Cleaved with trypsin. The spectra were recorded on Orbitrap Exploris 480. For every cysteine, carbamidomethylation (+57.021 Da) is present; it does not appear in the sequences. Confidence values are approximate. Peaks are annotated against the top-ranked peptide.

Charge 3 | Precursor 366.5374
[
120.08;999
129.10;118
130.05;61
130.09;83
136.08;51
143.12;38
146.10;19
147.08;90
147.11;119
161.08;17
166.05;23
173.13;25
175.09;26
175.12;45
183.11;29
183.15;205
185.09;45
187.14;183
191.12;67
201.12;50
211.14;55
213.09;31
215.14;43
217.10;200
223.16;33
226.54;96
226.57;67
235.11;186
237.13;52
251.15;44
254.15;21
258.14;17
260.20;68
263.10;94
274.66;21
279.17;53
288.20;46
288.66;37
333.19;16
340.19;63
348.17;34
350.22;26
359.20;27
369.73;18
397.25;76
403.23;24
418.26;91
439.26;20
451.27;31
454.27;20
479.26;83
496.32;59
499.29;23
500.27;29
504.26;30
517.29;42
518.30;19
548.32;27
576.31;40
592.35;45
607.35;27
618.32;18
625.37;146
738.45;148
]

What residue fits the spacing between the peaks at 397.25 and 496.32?
Between the peaks lies a gap of 99.07, matching valine (V), for which the residue mass is 99.07.

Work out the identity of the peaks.
147.11 (y1 +K) | 260.20 (y2 +I) | 397.25 (y3 +H) | 496.32 (y4 +V) | 625.37 (y5 +E) | 738.45 (y6 +L) | 369.73 (y6 2+) | 418.26 (y7 2+ +P) | 279.17 (y7 3+) | 263.10 (b2 +FD) | 129.10 (y1-H2O) | 130.09 (y1-NH3) | 607.35 (y5-H2O) | 235.11 (a2) | 183.15 (internal PL-CO) | 185.09 (internal DP-CO) | 211.14 (internal PL) | 213.09 (internal DP) | 223.16 (internal HI-CO) | 237.13 (internal VH) | 251.15 (internal HI) | 340.19 (internal PLE) | 350.22 (internal VHI) | 439.26 (internal PLEV) | 479.26 (internal LEVH) | 576.31 (internal PLEVH) | 120.08 (immonium F)

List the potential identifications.
FDPLEVHIK
Confidence in the match: almost certain